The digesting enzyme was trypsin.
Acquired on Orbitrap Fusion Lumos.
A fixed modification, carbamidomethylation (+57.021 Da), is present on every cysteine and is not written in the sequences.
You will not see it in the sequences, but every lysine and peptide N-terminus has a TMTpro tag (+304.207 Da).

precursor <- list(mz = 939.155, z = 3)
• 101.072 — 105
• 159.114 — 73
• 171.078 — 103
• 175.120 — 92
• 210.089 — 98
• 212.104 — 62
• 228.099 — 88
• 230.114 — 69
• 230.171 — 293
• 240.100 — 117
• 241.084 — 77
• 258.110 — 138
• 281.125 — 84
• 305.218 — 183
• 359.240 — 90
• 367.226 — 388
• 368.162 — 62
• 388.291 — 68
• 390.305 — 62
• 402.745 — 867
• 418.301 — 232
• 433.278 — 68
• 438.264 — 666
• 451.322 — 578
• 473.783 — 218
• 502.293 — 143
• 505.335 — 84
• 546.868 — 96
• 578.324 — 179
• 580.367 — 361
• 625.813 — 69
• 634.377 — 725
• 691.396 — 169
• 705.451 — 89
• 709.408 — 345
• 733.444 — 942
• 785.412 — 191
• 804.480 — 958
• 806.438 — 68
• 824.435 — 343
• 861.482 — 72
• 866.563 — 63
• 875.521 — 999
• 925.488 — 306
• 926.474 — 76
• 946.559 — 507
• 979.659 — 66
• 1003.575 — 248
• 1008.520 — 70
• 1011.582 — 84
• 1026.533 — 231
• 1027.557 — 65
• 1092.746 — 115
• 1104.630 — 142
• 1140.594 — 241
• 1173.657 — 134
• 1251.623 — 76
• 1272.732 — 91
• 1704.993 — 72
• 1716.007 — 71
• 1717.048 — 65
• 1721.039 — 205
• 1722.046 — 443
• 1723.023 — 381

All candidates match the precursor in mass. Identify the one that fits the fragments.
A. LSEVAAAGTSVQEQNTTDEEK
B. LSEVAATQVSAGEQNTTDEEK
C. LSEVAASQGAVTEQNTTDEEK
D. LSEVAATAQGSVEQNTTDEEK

A
In terms of matched b and y ions, the counts are 15 for A, 13 for B, 12 for C and 12 for D.

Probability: 99%
Fragment assignments: [(101.072, "immonium Q"), (212.104, "internal AGT-H2O"), (230.114, "internal AGT"), (240.100, "internal QE-H2O"), (258.110, "internal QE"), (305.218, "intact tag"), (390.305, "a1"), (418.301, "b1"), (451.322, "y1"), (505.335, "b2"), (580.367, "y2"), (625.813, "y8-H2O++"), (634.377, "b3"), (691.396, "y3-H2O"), (705.451, "a4"), (709.408, "y3"), (733.444, "b4"), (804.480, "b5"), (824.435, "y4"), (875.521, "b6"), (925.488, "y5"), (946.559, "b7"), (1003.575, "b8"), (1008.520, "y6-H2O"), (1026.533, "y6"), (1104.630, "b9"), (1173.657, "b10-H2O")]